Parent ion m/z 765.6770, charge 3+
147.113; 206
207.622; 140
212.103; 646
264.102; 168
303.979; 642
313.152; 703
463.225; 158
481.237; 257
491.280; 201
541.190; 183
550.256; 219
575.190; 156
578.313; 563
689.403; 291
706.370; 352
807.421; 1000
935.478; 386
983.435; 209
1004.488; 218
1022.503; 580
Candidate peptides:
1. PNTPASGANGDGSM[Oxidation]SQTQSGSTVK (90%)
Modifications: oxidation on M14; Elemental formula: C89H147N29O40S; Monoisotopic mass: 2294.0081 Da; Matched intensity: 78%; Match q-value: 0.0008; Protein's organism: Achromobacter lyticus; Observed mass: 2294.009 Da; Termini: one end was not made by the enzyme
Interpreted peaks: 807.421 y8 | 313.152 b3 | 212.103 b2 | 1022.503 y10 | 578.313 y6 | 935.478 y9 | 706.370 y7 | 481.237 b5 | 550.256 b6-H2O | 1004.488 y10-H2O | 983.435 y21-NH3 2+ | 147.113 y1 | 491.280 y5 | 463.225 b5-H2O

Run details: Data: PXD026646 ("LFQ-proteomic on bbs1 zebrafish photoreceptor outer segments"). Material from Danio rerio was analysed. Experimental condition: material: photoreceptor outer segments (retina); genotype: wild type sibling; time: adult, 5 months; extract: sucrose gradient enriched outer segments. Proteins were subjected to digestion with trypsin. Peptides were fragmented with HCD and the spectra were recorded on Q Exactive HF.